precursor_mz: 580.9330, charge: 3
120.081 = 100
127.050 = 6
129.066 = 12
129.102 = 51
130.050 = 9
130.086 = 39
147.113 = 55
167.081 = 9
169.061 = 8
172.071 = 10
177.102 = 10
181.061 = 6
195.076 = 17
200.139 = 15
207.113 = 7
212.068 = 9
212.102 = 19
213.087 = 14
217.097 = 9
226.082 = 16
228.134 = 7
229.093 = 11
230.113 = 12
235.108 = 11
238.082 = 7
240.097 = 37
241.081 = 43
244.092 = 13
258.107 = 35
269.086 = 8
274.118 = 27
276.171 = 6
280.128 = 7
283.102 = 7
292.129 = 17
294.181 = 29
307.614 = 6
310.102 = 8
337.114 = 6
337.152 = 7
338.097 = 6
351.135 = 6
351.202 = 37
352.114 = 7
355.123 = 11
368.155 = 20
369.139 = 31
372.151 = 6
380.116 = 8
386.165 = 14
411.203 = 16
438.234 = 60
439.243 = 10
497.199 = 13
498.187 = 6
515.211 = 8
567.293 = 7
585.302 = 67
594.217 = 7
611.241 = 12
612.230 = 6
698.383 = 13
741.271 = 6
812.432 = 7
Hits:
1. QEQENEGNNIFSGFK (0.99)
Monoisotopic mass: 1739.7751 Da; Backbone bonds with an ion: 10 of 14; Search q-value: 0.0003
Matched peaks: 120.081 immonium F | 129.102 y1-H2O | 130.086 y1-NH3 | 147.113 y1 | 172.071 int(GN) | 200.139 int(NI-CO) | 207.113 int(FS-CO) | 217.097 int(FS-H2O) | 226.082 int(EN-H2O) | 228.134 int(NI) | 229.093 int(NN) | 230.113 a2 | 235.108 int(FS) | 240.097 b2-H2O | 241.081 b2-NH3 | 244.092 int(EN) | 258.107 b2 | 274.118 int(FSG-H2O) | 276.171 y2-H2O | 292.129 int(FSG) | 294.181 y2 | 351.202 y3 | 368.155 b3-H2O | 369.139 b3-NH3 | 372.151 int(QEN) | 386.165 b3 | 438.234 y4 | 497.199 b4-H2O | 498.187 b4-NH3 | 515.211 b4 | 567.293 y5-H2O | 585.302 y5 | 611.241 b5-H2O | 612.230 b5-NH3 | 698.383 y6 | 741.271 b6-NH3 | 812.432 y7

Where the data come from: Protein digestion was performed with trypsin. The experiment used HCD for fragmentation.